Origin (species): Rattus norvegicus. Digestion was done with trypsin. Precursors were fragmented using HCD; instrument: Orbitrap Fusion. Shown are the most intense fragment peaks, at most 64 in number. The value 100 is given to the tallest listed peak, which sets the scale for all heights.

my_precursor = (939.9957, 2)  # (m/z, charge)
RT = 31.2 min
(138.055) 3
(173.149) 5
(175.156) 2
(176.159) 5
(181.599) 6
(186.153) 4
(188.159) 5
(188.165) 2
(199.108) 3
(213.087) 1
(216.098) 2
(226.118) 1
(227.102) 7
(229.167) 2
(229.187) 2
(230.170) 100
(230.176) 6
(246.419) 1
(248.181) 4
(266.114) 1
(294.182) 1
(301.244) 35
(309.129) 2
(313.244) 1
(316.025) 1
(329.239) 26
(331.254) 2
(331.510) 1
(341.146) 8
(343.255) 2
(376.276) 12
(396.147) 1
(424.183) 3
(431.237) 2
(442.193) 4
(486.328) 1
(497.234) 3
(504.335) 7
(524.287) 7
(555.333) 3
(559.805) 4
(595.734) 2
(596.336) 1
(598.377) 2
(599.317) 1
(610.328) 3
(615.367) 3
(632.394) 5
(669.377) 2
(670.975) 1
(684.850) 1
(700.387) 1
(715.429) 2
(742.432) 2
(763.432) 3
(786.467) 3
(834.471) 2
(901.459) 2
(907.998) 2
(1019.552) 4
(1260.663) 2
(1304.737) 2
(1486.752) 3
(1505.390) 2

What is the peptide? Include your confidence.
#1 [TMT6plex]-VPENTM[Oxidation]QAMQQK[TMT6plex], 0.99

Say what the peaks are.
| m/z | ion |
|---|---|
| 376.276 | y1 |
| 504.335 | y2 |
| 632.394 | y3 |
| 763.432 | y4 |
| 834.471 | y5 |
| 329.239 | b1 |
| 555.333 | b3 |
| 669.377 | b4 |
| 486.328 | y2-H2O |
| 615.367 | y3-NH3 |
| 1260.663 | y9-CH4SO |
| 1486.752 | y11-CH4SO |
| 301.244 | a1 |
| 907.998 | p-CH4SO^2+ |
| 341.146 | internal PEN |
| 442.193 | internal PENT |
| 230.170 | intact tag |